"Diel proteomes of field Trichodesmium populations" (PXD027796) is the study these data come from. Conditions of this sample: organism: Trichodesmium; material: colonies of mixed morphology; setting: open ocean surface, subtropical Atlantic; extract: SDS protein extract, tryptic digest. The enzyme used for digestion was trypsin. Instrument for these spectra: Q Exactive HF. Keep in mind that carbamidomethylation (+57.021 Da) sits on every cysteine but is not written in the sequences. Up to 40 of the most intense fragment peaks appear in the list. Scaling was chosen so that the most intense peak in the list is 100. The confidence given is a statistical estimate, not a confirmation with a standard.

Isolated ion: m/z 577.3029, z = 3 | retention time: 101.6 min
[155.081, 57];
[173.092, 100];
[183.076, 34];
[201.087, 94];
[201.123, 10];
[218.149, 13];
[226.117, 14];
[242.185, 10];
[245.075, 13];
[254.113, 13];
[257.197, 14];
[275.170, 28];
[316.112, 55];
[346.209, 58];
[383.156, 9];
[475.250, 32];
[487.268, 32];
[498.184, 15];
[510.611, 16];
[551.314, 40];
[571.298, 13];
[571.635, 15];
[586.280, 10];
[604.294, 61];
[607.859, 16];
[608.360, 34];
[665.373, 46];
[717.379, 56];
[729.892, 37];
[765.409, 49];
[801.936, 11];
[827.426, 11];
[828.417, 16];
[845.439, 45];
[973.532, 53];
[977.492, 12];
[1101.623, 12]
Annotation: 218.15 (y2 +AK) | 275.17 (y3 +G) | 346.21 (y4 +A) | 475.25 (y5 +E) | 604.29 (y6 +E) | 717.38 (y7 +L) | 845.44 (y8 +Q) | 973.53 (y9 +K) | 487.27 (y9^2) | 1101.62 (y10 +K) | 551.31 (y10^2) | 607.86 (y11^2 +I) | 665.37 (y12^2 +D) | 729.89 (y13^2 +E) | 765.41 (y14^2 +A) | 510.61 (y14^3) | 201.09 (b2 +EA) | 201.12 (y2-NH3) | 586.28 (y6-H2O) | 827.43 (y8-H2O) | 828.42 (y8-NH3) | 183.08 (b2-H2O) | 254.11 (b3-H2O) | 383.16 (b4-H2O) | 498.18 (b5-H2O) | 173.09 (a2) | 571.30 (precursor-H2O^3) | 571.64 (precursor-NH3^3) | 242.19 (int(IK)) | 245.08 (int(ED)) | 257.20 (int(KK)) | 316.11 (int(AED))
Potential peptides:
* EAAEDIKKQLEEAGAK 99%
Mods: none
Elemental formula: C73H124N20O28
Mass error: -1.5 ppm
Intensity explained: 89%
Bonds covered: 13 of 15
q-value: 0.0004
Measured neutral mass: 1728.887 Da
Stretches of unproven order: E1-A2, A15-K16